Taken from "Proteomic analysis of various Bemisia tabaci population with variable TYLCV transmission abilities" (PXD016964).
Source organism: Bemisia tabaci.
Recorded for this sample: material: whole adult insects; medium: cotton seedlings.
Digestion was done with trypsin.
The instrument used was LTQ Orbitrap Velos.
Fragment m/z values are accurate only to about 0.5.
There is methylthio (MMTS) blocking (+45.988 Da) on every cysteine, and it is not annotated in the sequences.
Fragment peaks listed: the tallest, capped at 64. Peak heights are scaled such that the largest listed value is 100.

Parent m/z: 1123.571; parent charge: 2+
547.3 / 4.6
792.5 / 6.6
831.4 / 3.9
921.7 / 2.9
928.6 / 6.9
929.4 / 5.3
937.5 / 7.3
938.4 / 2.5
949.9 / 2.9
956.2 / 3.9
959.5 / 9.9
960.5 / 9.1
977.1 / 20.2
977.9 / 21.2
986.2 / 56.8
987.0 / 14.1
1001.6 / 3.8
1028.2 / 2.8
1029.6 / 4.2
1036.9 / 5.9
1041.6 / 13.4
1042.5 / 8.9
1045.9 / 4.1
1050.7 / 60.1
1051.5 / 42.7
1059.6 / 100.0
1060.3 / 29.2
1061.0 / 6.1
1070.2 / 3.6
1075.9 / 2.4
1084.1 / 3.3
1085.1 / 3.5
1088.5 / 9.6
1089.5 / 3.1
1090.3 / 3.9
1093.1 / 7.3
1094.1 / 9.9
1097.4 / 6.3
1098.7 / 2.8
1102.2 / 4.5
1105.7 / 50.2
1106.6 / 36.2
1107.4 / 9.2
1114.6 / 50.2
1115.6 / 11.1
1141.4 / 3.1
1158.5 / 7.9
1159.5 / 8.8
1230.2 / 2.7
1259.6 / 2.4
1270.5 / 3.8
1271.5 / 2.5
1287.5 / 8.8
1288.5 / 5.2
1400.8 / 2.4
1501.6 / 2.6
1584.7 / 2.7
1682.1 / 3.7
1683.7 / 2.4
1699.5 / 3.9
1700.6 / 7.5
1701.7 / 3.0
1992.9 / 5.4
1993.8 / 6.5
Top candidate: RPYTNNLGLEELGIERDEK, firm
Calculated monoisotopic mass: 2245.1339 Da
Bond coverage: 8 of 18
Protein match: Dihydrolipoyl dehydrogenase (BEMITA_LOCUS11262, A0A7S5HGS6)
Position in protein: 313-331
Protein's organism: Bemisia tabaci
Ions assigned: 547.3 is y4; 831.4 is a7; 959.5 is y8; 977.1 is b17-H2O^2; 986.2 is b17^2; 1001.6 is a9; 1029.6 is b9; 1041.6 is b18-H2O^2; 1050.7 is b18^2; 1088.5 is y9; 1089.5 is y9 isotope; 1114.6 is prec-H2O^2; 1141.4 is b10-NH3; 1158.5 is b10; 1259.6 is a11; 1270.5 is b11-NH3; 1271.5 is b11-NH3 isotope; 1287.5 is b11; 1288.5 is b11 isotope; 1400.8 is b12; 1992.9 is y17; 1993.8 is y17 isotope